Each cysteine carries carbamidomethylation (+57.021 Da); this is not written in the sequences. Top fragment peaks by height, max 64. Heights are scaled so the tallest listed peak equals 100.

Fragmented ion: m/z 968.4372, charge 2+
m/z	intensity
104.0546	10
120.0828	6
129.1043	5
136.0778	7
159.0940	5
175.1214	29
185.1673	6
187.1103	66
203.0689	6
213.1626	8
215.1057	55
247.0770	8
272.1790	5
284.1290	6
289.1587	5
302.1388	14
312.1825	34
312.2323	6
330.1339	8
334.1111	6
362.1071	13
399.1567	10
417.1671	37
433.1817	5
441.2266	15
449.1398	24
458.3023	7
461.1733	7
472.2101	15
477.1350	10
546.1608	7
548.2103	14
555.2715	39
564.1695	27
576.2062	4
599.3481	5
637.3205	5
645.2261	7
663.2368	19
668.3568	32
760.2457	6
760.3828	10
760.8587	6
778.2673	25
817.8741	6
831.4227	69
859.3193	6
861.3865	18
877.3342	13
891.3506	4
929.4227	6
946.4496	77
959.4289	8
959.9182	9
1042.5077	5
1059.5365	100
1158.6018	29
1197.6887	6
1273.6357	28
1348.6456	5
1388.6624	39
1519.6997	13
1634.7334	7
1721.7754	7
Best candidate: DVSDMDDVLDYLNEHR (confident)
PTMs: none
Chemical formula: C80H122N22O32S
Precursor error: +14.6 ppm
Share of listed intensity explained: 88%
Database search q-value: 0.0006
Source protein: Alkaline phosphatase (CKN69_12880, A0A2R8A1R6)
Protein positions: 224-239
Protein's organism: Carnobacterium divergens
Observed mass: 1934.860 Da
Cleavage: one end was not made by the enzyme
Peaks accounted for:
m/z 104.0546: immonium M
m/z 136.0778: immonium Y
m/z 175.1214: y1
m/z 185.1673: internal VL-CO
m/z 187.1103: a2
m/z 203.0689: internal SD
m/z 213.1626: internal VL
m/z 215.1057: b2
m/z 247.0770: internal DM
m/z 284.1290: b3-H2O
m/z 302.1388: b3
m/z 312.1825: y2
m/z 330.1339: internal DDV
m/z 334.1111: internal SDM
m/z 362.1071: internal DMD
m/z 399.1567: b4-H2O
m/z 417.1671: b4
m/z 433.1817: internal VSDM
m/z 441.2266: y3
m/z 449.1398: internal SDMD
m/z 461.1733: internal MDDV
m/z 477.1350: internal DMDD
m/z 548.2103: b5
m/z 555.2715: y4
m/z 637.3205: y10^2
m/z 645.2261: b6-H2O
m/z 663.2368: b6
m/z 668.3568: y5
m/z 778.2673: b7
m/z 817.8741: y13^2
m/z 831.4227: y6
m/z 859.3193: b8-H2O
m/z 861.3865: y14^2
m/z 877.3342: b8
m/z 929.4227: y7-NH3
m/z 946.4496: y7
m/z 959.4289: p-H2O^2
m/z 959.9182: p-NH3^2
m/z 1042.5077: y8-NH3
m/z 1059.5365: y8
m/z 1158.6018: y9
m/z 1273.6357: y10
m/z 1388.6624: y11
m/z 1519.6997: y12
m/z 1634.7334: y13
m/z 1721.7754: y14

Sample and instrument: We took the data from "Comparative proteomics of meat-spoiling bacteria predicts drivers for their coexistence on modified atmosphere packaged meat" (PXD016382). Proteolytic enzyme: trypsin. Spectra were acquired by HCD fragmentation; the instrument was Q Exactive HF-X.